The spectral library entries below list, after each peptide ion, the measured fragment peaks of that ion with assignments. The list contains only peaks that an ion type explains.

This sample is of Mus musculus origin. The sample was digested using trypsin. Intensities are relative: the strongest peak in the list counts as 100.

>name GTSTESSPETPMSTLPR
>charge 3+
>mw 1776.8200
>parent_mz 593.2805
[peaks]
102.055 <10> immonium E
141.065 <10> b2-H2O
159.076 <13> b2
175.119 <14> y1
255.144 <13> y2-NH3
272.171 <22> y2
328.150 <14> int(PET)
385.257 <12> y3
392.214 <13> y7-H2O^2
401.218 <48> y7^2
486.310 <12> y4
573.337 <88> y5
632.255 <10> b7-H2O
686.372 <32> y6-H2O
704.377 <52> y6
801.431 <100> y7
902.477 <17> y8
P(correct): 99%

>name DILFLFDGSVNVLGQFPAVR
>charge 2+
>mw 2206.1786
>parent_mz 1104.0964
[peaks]
120.081 <19> immonium F
175.119 <26> y1
201.123 <28> a2
227.175 <5> int(IL)
229.118 <66> b2
233.165 <18> int(LF-CO)
261.159 <27> int(LF)
274.188 <4> y2
342.202 <100> b3
345.224 <3> y3
374.244 <10> int(ILF)
376.186 <18> int(LFD)
425.251 <8> y4-NH3
442.277 <64> y4
461.274 <10> a4
489.271 <51> b4
523.257 <8> int(FLFD)
589.345 <34> y5
602.356 <15> b5
717.405 <12> y6
749.417 <4> b6
774.425 <58> y7
887.509 <44> y8
986.578 <13> y9
990.492 <3> b9-H2O
1100.620 <44> y10
1199.691 <17> y11
1286.717 <12> y12
1326.723 <3> y13-NH3
1343.742 <39> y13
1344.745 <40> y13 iso1
1458.768 <34> y14
1459.767 <36> y14 iso1
1588.824 <5> y15-NH3
1605.839 <33> y15
1606.841 <48> y15 iso1
1718.931 <9> y16
P(correct): 99%

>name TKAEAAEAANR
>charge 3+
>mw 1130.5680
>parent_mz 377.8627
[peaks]
102.055 <40> immonium E
158.091 <12> y1-NH3
175.119 <100> y1
230.150 <10> b2
272.134 <15> y2-NH3
283.176 <8> b3-H2O
289.161 <20> y2
301.187 <59> b3
360.198 <49> y3
431.235 <67> y4
501.263 <21> b5
542.267 <25> y5-H2O
560.275 <30> y5
572.302 <16> b6
701.344 <9> b7
P(correct): 99%

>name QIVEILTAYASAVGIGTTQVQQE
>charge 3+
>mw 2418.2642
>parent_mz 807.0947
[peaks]
101.071 <15> a1
136.076 <100> immonium Y
148.060 <23> y1
212.103 <9> int(TQ-H2O)
214.155 <24> a2
228.134 <17> int(QV)
229.117 <9> int(VE)
230.113 <17> int(TQ)
235.107 <8> int(AY)
242.149 <21> b2
257.124 <9> int(QQ)
258.108 <47> y2-H2O
259.091 <37> y2-NH3
276.118 <33> y2
324.191 <14> b3-NH3
329.181 <13> int(TQV)
342.203 <8> int(IVE)
356.191 <10> int(QVQ)
386.165 <29> y3-H2O
387.150 <24> y3-NH3
404.177 <18> y3
453.233 <19> b4-NH3
503.246 <9> y4
566.320 <14> b5-NH3
583.344 <19> b5
696.429 <13> b6
779.467 <13> b7-H2O
797.477 <11> b7
850.502 <39> b8-H2O
868.512 <40> b8
890.416 <7> y8
1013.562 <8> b9-H2O
1031.576 <13> b9
1060.524 <10> y10
1102.603 <7> b10
P(correct): 99%